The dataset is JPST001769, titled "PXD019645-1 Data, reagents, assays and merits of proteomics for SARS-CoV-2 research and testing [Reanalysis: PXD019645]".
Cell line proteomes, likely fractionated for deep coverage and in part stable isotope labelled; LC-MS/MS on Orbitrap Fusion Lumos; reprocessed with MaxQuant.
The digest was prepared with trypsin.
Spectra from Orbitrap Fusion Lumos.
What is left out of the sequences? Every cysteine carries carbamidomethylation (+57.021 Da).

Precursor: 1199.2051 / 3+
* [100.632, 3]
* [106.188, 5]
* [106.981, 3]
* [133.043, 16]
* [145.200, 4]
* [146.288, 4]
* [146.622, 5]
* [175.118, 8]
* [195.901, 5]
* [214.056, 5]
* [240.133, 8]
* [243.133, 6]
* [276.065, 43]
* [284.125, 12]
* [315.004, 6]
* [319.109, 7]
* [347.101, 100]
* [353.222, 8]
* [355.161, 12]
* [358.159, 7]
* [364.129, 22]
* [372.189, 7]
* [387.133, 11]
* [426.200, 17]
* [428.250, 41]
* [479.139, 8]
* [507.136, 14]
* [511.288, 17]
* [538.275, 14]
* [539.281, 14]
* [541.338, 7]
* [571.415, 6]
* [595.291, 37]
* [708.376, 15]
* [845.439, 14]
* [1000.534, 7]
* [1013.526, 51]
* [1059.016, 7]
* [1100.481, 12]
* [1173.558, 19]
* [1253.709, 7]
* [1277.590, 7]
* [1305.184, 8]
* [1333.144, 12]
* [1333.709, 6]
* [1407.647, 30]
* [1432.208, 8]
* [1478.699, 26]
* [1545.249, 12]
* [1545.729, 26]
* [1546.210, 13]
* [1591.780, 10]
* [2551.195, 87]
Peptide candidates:
1) CDACPEGAALPAALSCLSCLASFCPAHLGPHER (90%)
Elemental formula: C150H235N45O48S5 | Precursor mass error: -0.0 ppm | Matched intensity: 69% | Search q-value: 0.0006 | Neutral mass: 3594.593 Da | Residues the ladder does not order: C1-D2, P5-E6, G7-L10, P11-C19, S22-F23, P25-A26, P30-E32
Peak identities: y1+ = 175.118; y4+ = 538.275; y5+ = 595.291; y6+ = 708.376; y7+ = 845.439; y9+ = 1013.526; y10+ = 1173.558; y12+ = 1407.647; y13+ = 1478.699; y14+ = 1591.780; y23+ = 2551.195; y27++ = 1432.208; y29++ = 1545.249; b2+ = 276.065; b3+ = 347.101; b4+ = 507.136; a1+ = 133.043; a3+ = 319.109; a4+ = 479.139; int(PAA) = 240.133; int(PEG) = 284.125; int(PEGA) = 355.161; int(CPE) = 387.133; int(PEGAA) = 426.200; int(PEGAAL) = 539.281